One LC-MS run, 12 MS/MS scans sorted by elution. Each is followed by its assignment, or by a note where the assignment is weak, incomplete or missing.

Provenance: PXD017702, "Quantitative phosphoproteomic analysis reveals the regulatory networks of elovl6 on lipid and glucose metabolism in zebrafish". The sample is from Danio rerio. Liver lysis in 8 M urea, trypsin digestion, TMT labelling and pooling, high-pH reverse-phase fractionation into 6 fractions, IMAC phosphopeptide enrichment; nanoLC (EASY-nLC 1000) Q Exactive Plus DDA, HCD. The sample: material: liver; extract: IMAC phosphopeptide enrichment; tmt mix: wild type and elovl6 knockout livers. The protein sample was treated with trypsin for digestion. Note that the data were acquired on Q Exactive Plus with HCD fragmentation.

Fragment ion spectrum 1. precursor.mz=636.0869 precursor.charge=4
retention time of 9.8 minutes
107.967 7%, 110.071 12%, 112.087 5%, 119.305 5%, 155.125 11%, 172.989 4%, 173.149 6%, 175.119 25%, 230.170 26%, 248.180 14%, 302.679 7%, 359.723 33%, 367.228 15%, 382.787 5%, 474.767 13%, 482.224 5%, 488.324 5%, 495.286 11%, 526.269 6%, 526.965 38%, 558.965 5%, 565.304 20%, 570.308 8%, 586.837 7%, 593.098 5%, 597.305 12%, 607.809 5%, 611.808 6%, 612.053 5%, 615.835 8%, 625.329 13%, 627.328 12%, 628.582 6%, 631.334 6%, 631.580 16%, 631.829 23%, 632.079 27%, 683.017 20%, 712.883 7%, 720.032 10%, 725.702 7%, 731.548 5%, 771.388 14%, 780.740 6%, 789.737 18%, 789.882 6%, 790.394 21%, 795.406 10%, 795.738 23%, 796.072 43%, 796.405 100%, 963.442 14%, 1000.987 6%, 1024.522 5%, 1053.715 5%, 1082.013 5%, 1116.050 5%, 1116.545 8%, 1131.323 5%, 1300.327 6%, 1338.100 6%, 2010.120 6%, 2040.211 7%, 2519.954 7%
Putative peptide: [TMT6plex]-HQHSEDK[TMT6plex]GSETEGK[TMT6plex]ER 0.75 or another sequence or form 0.25
Measured neutral mass: 2540.318 Da
Labelled peaks: 526.97: y(10)+++ | 359.72: y(4)++ | 632.08: precursor-NH3++++ isotope | 230.17: cleaved tag | 175.12: y(1) | 631.83: precursor-NH3++++ | 565.30: y(11)+++ | 683.02: y(14)+++ | 789.74: b(15)+++ | 631.58: precursor-H2O++++ | 367.23: b(1) | 963.44: b(6) | 474.77: y(6)++ | 110.07: imm. H | 495.29: b(2) | 725.70: y(15)+++ | 482.22: b(6)++ | 112.09: imm. R-NH3

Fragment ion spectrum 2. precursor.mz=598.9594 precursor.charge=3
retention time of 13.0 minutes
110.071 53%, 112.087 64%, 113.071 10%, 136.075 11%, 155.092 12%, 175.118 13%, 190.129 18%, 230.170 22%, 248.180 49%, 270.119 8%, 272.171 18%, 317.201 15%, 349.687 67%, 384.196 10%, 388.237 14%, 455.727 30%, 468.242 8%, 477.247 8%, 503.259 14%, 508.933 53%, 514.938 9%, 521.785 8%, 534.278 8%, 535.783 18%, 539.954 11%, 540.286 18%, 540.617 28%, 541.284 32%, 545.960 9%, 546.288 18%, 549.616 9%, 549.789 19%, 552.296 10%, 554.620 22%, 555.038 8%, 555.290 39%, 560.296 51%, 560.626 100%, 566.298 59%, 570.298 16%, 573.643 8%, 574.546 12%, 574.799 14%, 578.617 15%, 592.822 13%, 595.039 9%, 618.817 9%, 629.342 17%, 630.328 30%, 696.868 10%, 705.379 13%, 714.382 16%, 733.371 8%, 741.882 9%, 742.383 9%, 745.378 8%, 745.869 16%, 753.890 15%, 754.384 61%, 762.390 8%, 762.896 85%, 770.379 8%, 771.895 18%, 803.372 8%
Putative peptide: not identified
Measured neutral mass: 1793.856 Da

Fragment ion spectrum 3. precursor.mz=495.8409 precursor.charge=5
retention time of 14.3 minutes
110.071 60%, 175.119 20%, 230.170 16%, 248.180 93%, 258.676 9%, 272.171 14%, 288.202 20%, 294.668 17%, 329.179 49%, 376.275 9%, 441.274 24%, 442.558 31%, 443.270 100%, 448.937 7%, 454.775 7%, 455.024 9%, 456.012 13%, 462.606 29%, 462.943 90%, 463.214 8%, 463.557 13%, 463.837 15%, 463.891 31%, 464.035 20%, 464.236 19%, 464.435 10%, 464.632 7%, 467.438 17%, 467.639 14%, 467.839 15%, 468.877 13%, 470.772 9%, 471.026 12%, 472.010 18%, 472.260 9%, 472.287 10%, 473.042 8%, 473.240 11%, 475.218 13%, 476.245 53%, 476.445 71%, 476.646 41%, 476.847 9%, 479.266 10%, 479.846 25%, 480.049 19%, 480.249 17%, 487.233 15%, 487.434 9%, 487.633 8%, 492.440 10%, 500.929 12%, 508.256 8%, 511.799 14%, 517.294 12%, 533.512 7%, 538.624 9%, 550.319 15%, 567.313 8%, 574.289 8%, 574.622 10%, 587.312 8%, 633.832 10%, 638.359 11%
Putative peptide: none found
Measured neutral mass: 2474.168 Da

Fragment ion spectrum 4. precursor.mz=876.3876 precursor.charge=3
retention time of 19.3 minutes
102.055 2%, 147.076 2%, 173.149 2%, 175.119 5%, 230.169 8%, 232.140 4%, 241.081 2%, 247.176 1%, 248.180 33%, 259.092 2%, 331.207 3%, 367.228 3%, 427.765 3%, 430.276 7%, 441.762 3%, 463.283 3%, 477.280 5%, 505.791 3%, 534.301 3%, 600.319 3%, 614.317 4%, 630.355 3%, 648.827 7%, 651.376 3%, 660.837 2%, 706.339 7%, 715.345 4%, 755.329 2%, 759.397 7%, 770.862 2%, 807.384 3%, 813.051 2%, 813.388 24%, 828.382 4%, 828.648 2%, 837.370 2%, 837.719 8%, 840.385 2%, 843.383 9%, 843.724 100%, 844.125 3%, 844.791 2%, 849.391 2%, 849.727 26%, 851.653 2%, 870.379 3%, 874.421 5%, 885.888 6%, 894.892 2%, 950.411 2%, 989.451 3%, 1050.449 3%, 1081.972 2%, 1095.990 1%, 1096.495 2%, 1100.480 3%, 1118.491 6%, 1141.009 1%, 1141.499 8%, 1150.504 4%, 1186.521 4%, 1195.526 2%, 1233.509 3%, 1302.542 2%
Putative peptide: no reliable match
Measured neutral mass: 2626.141 Da

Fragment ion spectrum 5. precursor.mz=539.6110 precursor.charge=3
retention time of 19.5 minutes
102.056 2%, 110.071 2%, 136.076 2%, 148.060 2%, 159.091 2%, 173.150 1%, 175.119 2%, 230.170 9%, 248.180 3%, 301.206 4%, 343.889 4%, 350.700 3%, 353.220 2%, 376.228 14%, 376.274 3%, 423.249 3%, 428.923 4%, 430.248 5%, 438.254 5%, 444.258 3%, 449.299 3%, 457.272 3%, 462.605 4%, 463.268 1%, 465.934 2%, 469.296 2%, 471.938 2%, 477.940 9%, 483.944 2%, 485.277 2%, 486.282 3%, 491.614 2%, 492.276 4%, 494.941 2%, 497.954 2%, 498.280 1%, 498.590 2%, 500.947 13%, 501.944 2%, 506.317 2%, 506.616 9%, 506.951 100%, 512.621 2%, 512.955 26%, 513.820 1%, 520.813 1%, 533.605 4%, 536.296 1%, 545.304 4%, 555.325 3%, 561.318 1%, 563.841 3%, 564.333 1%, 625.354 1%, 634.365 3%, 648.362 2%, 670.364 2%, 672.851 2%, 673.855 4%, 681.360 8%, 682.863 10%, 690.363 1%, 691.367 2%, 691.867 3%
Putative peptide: not identified
Measured neutral mass: 1615.811 Da

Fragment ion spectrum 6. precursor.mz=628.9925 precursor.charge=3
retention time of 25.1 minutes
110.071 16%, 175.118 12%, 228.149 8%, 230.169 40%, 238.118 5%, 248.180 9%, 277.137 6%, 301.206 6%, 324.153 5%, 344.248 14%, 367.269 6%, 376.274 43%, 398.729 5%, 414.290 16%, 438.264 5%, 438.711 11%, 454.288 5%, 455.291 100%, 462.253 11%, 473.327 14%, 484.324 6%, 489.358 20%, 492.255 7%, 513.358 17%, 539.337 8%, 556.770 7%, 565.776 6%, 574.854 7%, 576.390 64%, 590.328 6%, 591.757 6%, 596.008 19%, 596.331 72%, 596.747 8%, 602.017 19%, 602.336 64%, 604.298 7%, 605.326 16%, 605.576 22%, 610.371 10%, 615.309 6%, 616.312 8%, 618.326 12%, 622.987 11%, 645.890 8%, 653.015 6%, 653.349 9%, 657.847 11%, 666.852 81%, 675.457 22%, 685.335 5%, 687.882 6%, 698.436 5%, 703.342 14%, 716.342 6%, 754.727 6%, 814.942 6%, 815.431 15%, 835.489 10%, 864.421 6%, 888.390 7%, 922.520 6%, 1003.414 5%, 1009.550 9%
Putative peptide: [TMT6plex]-RAEAEPS[Phospho]C[Carbamidomethyl]VSLK[TMT6plex] 0.70 or another sequence or form 0.30
Measured neutral mass: 1883.956 Da
Labelled peaks: 596.33: precursor-H3PO4+++ | 576.39: y(3) | 376.27: y(1) | 230.17: cleaved tag | 675.46: y(4) | 489.36: y(2) | 622.99: precursor-H2O+++ | 835.49: y(5) | 596.75: b(8)-H2O++ | 556.77: b(8)-H3PO4++

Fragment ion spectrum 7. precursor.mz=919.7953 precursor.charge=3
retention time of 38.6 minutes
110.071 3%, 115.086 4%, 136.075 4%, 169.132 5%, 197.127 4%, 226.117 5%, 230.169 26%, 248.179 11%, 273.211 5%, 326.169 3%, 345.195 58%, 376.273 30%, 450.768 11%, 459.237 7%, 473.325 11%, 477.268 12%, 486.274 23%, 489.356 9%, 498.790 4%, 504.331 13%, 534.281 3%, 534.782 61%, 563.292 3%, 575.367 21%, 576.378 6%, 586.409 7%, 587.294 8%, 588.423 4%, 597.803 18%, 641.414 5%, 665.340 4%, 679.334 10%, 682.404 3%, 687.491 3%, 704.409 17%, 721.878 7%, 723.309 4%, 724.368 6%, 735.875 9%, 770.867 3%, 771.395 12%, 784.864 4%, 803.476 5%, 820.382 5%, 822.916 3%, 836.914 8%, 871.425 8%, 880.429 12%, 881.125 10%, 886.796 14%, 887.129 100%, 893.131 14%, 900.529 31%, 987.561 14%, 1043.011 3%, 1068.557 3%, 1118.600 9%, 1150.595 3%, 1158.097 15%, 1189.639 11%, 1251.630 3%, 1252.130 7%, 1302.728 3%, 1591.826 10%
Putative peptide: not identified
Measured neutral mass: 2756.364 Da

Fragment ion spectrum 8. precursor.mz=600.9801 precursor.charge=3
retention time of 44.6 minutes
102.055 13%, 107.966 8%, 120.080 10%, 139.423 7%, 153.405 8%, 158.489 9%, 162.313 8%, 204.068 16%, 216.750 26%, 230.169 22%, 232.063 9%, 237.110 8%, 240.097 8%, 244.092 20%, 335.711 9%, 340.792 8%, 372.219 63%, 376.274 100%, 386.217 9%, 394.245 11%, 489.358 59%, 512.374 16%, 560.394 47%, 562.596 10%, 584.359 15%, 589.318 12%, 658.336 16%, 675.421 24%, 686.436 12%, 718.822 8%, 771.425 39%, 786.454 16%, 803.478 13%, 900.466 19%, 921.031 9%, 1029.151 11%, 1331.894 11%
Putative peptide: unknown
Measured neutral mass: 1799.918 Da

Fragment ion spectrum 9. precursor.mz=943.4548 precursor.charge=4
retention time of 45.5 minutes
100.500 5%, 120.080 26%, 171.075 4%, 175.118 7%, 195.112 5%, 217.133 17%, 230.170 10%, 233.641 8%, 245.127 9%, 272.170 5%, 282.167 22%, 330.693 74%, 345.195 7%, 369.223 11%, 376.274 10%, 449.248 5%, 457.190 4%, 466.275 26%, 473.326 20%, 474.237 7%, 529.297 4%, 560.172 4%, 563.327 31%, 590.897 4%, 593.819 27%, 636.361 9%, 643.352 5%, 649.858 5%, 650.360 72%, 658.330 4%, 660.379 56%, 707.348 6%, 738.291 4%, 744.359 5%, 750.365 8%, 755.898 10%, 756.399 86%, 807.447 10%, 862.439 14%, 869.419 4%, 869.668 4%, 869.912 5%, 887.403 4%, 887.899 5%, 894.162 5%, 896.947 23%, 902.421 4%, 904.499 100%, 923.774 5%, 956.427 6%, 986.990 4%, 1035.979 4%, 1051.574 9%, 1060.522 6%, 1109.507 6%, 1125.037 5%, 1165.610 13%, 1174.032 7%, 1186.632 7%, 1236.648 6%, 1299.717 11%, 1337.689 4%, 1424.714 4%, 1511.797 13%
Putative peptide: [TMT6plex]-DEPK[TMT6plex]EEIPDPDS[Phospho]PTEESTANFPFPPPPPR 0.98
Theoretical neutral mass: 3769.7806 Da; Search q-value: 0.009; Measured neutral mass: 3769.790 Da
Labelled peaks: 904.50: y(8) | 756.40: b(9)++ | 330.69: y(6)++ | 650.36: b(7)++ | 660.38: y(6) | 563.33: y(5) | 593.82: b(6)++ | 120.08: imm. F | 466.28: y(4) | 896.95: b(12)-H3PO4++ | 282.17: y(5)++ | 217.13: int(FP-CO) | 862.44: b(11)++ | 1511.80: b(9) | 1165.61: y(10) | 369.22: y(3) | 1299.72: b(7) | 230.17: cleaved tag | 807.45: y(7) | 245.13: int(FP) | 1051.57: y(9) | 233.64: y(4)++ | 175.12: y(1) | 1186.63: b(6) | 345.20: b(1) | 1174.03: b(16)++ | 474.24: b(2) | 1060.52: b(15)-H3PO4++ | 1109.51: b(15)++ | 1236.65: y(11) | 643.35: y(6)-NH3 | 195.11: int(PP) | 1125.04: b(16)-H3PO4++ | 449.25: y(4)-NH3 | 272.17: y(2) | 1337.69: y(12) | 1035.98: b(14)-H2O++ | 529.30: b(5)++ | 457.19: int(PTEE) | 1424.71: y(13)

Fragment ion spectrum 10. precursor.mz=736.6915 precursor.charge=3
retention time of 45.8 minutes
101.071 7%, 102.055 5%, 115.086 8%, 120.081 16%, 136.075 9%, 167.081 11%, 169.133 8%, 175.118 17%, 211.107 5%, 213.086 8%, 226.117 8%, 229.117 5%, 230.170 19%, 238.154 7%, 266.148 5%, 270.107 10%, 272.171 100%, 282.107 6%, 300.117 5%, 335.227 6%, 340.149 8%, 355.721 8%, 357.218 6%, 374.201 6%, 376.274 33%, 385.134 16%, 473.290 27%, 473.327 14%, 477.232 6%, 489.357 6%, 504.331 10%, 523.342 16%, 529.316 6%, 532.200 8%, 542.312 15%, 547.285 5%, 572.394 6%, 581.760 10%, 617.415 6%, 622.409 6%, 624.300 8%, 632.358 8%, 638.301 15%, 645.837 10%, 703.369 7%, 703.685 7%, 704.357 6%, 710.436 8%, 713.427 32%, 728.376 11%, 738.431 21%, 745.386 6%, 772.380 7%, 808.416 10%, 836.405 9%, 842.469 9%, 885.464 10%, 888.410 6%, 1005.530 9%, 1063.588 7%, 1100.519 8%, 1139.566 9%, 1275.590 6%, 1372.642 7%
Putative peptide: unidentified
Measured neutral mass: 2207.053 Da

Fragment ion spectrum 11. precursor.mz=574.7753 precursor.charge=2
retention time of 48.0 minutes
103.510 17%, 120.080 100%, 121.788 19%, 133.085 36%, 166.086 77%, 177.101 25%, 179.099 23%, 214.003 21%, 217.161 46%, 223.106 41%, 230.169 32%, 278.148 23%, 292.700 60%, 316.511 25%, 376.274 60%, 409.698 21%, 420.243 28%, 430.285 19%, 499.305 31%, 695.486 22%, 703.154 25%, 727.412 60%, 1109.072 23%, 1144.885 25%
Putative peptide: [TMT6plex]-SLS[Phospho]IDTGF 0.90
Theoretical neutral mass: 1147.5365 Da; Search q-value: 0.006; Measured neutral mass: 1147.536 Da
Labelled peaks: 120.08: imm. F | 166.09: y(1) | 727.41: b(5)-H3PO4 | 223.11: y(2) | 230.17: cleaved tag | 499.31: b(3)-H3PO4 | 430.29: b(2)

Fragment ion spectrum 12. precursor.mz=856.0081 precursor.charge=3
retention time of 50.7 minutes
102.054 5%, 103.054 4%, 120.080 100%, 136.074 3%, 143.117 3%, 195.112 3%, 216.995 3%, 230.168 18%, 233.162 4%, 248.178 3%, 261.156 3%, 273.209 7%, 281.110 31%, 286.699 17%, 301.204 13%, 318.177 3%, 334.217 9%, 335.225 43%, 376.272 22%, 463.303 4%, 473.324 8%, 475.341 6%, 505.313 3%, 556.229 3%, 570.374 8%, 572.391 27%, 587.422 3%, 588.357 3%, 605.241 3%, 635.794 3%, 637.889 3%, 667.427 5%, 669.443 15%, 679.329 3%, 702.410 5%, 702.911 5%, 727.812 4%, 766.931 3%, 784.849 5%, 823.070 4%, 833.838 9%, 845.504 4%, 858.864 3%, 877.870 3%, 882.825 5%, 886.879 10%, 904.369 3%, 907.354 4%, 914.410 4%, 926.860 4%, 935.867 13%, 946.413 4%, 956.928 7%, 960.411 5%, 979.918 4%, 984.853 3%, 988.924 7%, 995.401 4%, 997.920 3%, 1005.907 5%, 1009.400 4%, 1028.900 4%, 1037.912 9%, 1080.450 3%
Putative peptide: unidentified
Measured neutral mass: 2565.002 Da